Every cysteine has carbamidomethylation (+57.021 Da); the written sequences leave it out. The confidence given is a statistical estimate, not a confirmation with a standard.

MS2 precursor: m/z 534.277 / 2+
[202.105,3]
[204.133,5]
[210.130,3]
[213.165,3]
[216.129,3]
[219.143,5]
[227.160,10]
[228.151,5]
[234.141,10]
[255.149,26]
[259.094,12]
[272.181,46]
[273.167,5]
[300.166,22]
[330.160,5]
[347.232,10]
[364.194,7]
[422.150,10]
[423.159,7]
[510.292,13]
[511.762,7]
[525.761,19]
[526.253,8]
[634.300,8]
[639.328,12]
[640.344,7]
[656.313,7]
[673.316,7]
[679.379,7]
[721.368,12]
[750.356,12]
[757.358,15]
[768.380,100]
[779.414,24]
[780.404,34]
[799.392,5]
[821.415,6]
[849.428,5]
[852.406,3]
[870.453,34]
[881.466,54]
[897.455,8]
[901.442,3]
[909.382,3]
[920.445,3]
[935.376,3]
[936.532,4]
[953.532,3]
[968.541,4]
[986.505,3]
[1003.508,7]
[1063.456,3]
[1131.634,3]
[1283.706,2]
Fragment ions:
- 234.14: y2 +SK
- 347.23: y3 +I
- 510.29: y4 +Y
- 639.33: y5 +E
- 768.38: y6 +E
- 881.47: y7 +I
- 300.17: b2 +WI
- 750.36: y6-H2O
- 272.18: a2
- 525.76: parent-NH3++
- 259.09: internal EE
Best hit: WIEEYISK
Probability: 0.99
Modifications: none
Calculated monoisotopic mass: 1066.5335 Da
Share of listed intensity explained: 48%
Bond coverage: 6 of 7
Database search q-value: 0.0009
Protein match: Nipsnap homolog 3A (C. elegans) (nipsnap3a, A0A060W7P2)
Residues: 113-120
Measured neutral mass: 1066.539 Da

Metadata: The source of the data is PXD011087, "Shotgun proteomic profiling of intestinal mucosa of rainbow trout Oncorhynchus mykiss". The sample comes from Oncorhynchus mykiss. Conditions of this sample: material: posterior intestinal mucosa; treatment: mock exposure (sterile tryptic soya broth); time: 3 days post exposure; extract: FASP tryptic digest. Enzyme: trypsin. Acquired on TripleTOF 5600.